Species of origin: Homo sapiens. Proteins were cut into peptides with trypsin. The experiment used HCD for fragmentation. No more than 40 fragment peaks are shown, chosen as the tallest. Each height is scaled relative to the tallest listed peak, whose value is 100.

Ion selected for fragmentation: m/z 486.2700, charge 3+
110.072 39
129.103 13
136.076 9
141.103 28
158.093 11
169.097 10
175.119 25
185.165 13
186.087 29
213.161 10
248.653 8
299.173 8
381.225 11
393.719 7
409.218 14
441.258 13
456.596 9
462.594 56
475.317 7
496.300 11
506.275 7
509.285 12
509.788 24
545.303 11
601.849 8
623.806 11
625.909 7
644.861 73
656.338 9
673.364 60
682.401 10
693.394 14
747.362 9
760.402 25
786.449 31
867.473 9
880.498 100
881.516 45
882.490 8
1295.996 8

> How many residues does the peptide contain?
Peptide length = 14 residues.

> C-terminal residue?
Arginine, symbol R.

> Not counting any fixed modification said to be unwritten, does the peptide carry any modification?
Nope.

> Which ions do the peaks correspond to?
175.119	y1
496.300	y4
248.653	y4(2+)
682.401	y6
880.498	y8
509.285	y9(2+)
644.861	y12(2+)
693.394	y13(2+)
462.594	y13(3+)
169.097	b2
158.093	y1-NH3
141.103	a2
409.218	SALH internal
506.275	PSALH internal
110.072	immonium H

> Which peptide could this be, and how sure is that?
APSALHPTSVHALR
Certainty: 0.90
Other candidates: none close